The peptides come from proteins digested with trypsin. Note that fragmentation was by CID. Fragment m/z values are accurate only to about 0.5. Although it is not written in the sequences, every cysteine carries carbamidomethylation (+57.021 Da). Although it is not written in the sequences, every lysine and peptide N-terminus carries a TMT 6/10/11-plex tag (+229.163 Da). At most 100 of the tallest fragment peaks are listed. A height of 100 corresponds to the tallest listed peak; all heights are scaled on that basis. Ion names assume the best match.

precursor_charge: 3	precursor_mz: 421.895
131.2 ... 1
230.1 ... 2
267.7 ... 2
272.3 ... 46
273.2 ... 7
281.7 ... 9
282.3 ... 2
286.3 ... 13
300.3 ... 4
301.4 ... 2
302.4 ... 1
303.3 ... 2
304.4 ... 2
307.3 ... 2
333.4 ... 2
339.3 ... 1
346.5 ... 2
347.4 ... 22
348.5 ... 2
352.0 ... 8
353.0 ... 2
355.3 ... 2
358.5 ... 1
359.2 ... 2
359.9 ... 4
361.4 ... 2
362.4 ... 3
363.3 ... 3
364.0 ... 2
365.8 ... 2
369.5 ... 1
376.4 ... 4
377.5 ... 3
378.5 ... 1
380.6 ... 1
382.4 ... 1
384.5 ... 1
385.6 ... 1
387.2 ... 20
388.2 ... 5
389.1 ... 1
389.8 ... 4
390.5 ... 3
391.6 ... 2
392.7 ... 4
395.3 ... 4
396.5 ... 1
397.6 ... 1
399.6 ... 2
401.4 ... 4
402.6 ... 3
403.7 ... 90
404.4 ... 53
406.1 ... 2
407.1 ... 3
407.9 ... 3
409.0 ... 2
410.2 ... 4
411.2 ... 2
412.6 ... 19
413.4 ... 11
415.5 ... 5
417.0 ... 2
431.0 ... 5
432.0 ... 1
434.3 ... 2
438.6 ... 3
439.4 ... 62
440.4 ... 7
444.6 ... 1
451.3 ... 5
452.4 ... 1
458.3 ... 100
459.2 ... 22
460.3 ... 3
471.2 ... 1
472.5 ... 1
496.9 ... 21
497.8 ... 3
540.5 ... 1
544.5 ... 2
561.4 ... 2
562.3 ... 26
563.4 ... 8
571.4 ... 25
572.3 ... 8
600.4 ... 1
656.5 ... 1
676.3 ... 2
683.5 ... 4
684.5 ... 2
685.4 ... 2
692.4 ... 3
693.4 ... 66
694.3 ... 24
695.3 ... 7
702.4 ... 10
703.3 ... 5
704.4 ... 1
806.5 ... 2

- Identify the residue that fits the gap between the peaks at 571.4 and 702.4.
  The match is methionine (M): gap 131.0, residue mass 131.0.

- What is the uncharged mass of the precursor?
  Using (m/z − 1.00728) × 3, the mass is 1262.663 Da.

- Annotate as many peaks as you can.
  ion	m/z
y2	272.3
y3	387.2
y4	458.3
y5	571.4
y5^2	286.3
y6	702.4
y6^2	352.0
b2	434.3
b3	562.3
b3^2	281.7
b4	693.4
b4^2	347.4
b5^2	403.7
b6^2	439.4
b7^2	496.9
y3+i	388.2
y4+i	459.2
b3+i	563.4
y5+i	572.3
b4+i	694.3
y6+i	703.3

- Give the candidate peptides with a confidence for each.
  #1 GFQMLADPR (prob. 99%)

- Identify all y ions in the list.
  y2, y3, y4, y5 and y6.

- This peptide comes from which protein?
  COMM domain-containing protein 3 (COMMD3, Q9UBI1), residues 10 to 18.

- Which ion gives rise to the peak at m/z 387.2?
  m/z 387.2 is identified as y3, representing the last 3 residues (DPR), charge 1+.

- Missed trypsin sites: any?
  Missed sites: 0.